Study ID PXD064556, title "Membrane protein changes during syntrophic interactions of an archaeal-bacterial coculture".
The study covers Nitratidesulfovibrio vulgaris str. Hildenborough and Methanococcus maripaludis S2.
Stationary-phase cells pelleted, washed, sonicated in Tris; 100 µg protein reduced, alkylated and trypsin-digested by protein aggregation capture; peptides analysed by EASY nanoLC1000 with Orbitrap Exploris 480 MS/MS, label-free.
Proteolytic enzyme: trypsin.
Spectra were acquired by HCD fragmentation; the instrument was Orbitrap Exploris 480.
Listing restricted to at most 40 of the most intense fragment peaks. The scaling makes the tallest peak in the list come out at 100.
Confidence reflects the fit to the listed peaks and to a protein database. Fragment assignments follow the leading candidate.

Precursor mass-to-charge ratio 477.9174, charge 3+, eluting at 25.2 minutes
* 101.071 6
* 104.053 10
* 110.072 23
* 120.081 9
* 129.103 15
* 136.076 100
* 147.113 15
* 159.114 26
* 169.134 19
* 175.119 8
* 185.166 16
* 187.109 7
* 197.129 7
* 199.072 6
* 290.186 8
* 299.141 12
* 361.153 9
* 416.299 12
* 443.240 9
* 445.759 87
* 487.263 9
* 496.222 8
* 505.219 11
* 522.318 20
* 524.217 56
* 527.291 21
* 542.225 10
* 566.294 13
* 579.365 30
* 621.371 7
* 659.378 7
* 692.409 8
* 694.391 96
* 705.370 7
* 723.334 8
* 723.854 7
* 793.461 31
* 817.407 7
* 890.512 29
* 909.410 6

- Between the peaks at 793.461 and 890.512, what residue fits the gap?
  gap=97.051; residue=proline (P); residue mass=97.053

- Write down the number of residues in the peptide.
  11 residues in total.

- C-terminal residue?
  K, lysine.

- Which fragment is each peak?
  147.11 -> y1 | 416.30 -> y3 | 579.37 -> y4 | 290.19 -> y4^2 | 694.39 -> y5 | 793.46 -> y6 | 890.51 -> y7 | 445.76 -> y7^2 | 527.29 -> y8^2 | 542.23 -> b4 | 129.10 -> y1-H2O | 199.07 -> b2-NH3 | 361.15 -> b3-H2O | 524.22 -> b4-H2O | 101.07 -> a1 | 169.13 -> int. PV-CO | 197.13 -> int. PV | 136.08 -> Y immonium

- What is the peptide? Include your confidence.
  - QSYYPVDYLRK 99%

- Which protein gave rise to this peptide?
  Phosphatidylglycerol lysyltransferase C-terminal domain-containing protein (DVU_2554, Q728P9, Nitratidesulfovibrio vulgaris), residues 276 to 286.

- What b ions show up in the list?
  b4.